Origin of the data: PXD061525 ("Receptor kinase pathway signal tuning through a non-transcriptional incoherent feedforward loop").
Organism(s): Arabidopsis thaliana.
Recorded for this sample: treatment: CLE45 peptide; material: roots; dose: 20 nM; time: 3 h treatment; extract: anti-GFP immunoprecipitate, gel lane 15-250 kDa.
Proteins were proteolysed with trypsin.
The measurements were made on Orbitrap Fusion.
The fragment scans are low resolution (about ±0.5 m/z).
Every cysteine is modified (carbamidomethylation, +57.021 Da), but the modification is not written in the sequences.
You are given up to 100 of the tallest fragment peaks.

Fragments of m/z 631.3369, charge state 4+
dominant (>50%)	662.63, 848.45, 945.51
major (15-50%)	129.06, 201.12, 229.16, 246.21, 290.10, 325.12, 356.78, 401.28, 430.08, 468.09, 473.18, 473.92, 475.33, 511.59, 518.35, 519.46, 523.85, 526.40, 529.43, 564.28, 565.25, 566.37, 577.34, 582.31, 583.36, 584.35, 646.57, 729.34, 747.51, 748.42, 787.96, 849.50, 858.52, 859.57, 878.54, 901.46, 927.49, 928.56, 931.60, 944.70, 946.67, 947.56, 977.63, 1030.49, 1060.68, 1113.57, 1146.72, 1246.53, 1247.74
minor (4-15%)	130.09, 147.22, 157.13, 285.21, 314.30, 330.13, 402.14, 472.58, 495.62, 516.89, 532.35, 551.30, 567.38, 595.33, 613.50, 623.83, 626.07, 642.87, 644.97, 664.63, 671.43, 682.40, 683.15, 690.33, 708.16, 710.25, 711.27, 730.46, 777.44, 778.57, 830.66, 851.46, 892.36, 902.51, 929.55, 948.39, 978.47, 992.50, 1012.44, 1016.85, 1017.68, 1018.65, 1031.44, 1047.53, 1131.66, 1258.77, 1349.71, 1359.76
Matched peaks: 147.22 -> y1+ | 246.21 -> y2+ | 577.34 -> y5+ | 690.33 -> y6+ | 747.51 -> y7+ | 848.45 -> y8+ | 945.51 -> y9+ | 582.31 -> y11++ | 682.40 -> y13++ | 229.16 -> b2+ | 330.13 -> b3+ | 1258.77 -> b12+ | 1359.76 -> b13+ | 927.49 -> y9-H2O+ | 201.12 -> a2+ | 901.46 -> a9+ | 1131.66 -> a11+ | 748.42 -> y7+ isotope | 849.50 -> y8+ isotope | 946.67 -> y9+ isotope
Peptide matches:
* VETGM[Oxidation]IKPGMVVTFAPTGLTTEVK [50%]
* VETGMIKPGM[Oxidation]VVTFAPTGLTTEVK [45%]
The fragments leave the site open.